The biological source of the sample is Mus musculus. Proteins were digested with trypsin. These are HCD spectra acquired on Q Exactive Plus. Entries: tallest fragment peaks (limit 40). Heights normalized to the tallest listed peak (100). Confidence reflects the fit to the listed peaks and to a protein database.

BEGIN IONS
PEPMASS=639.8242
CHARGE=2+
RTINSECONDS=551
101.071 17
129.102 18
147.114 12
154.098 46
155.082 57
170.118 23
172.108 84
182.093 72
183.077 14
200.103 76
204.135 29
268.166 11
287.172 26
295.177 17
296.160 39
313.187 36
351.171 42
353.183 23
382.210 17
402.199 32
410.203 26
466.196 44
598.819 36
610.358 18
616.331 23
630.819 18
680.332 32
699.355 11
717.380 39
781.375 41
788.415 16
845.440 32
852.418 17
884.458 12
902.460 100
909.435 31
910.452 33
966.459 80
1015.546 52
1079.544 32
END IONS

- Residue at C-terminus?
  K, lysine.

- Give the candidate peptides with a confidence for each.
  QALGGATK[+86.0368]DM[+15.9949]GK
Match confidence: fairly high
Close rivals: none in contention

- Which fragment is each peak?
  a1	101.071
y1-H2O	129.102
y1	147.114
a2	172.108
b2-H2O	182.093
b2-NH3	183.077
b2	200.103
y2	204.135
y3-CH4SO	287.172
b3-H2O	295.177
b3-NH3	296.160
b3	313.187
y3	351.171
b4-NH3	353.183
y4-CH4SO	402.199
b5-NH3	410.203
y4	466.196
y5-CH4SO	616.331
precursor-H2O^2	630.819
y5	680.332
y6-CH4SO	717.380
y6	781.375
y7-CH4SO	788.415
y8-CH4SO	845.440
y7	852.418
y9-CH4SO	902.460
y8	909.435
y9	966.459
y10-CH4SO	1015.546
y10	1079.544

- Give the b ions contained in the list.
  b2 and b3.

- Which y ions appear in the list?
  y1, y2, y3, y4, y5, y6, y7, y8, y9 and y10.

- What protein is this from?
  Complexin-1 (Cplx1, P63040), residues 7 to 18 (shared; other genes: 1).

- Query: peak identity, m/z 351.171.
  m/z 351.171 is identified as y3, representing the last 3 residues (MGK), charge 1+.